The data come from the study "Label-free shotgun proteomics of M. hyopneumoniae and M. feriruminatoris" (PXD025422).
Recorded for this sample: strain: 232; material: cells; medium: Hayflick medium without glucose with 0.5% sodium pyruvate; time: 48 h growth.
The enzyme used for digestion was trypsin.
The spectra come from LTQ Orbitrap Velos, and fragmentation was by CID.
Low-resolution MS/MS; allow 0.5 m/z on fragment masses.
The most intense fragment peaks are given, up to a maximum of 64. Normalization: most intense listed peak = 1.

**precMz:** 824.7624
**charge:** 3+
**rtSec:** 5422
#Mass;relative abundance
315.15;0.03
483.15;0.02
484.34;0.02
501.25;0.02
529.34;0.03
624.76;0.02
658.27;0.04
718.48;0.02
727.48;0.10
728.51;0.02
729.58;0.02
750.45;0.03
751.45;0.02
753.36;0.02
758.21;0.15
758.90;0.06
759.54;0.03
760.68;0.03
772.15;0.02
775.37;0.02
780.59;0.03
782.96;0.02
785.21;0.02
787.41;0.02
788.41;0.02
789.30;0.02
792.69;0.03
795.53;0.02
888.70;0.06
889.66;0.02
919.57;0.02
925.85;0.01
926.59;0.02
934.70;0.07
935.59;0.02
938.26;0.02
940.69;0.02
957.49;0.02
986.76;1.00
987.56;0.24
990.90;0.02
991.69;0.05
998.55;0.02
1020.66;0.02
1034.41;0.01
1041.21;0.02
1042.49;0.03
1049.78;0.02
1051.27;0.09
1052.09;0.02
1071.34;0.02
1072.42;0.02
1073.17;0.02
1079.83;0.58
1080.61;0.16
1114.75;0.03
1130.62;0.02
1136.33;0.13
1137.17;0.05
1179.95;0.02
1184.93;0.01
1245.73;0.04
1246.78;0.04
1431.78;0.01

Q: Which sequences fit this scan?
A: {"NSLGEPVFLGPDYQLDPVLDRK": "99%"}

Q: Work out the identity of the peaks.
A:
ion	m/z
b(3)	315.15
b(5)-NH3	484.34
b(5)	501.25
y(17)^3	658.27
y(6)	727.48
y(6) M+1	728.51
y(20)^3 or y(13)^2	758.21
b(14)^2	759.54
y(15)^2	888.70
b(9)	957.49
y(17)^2	986.76
y(18)^2	1051.27
y(19)^2	1079.83
y(20)^2	1136.33
y(10)	1246.78

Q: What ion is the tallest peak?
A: m/z 986.76 is y(17)^2: the last 17 residues (PVFLGPDYQLDPVLDRK), charge 2+.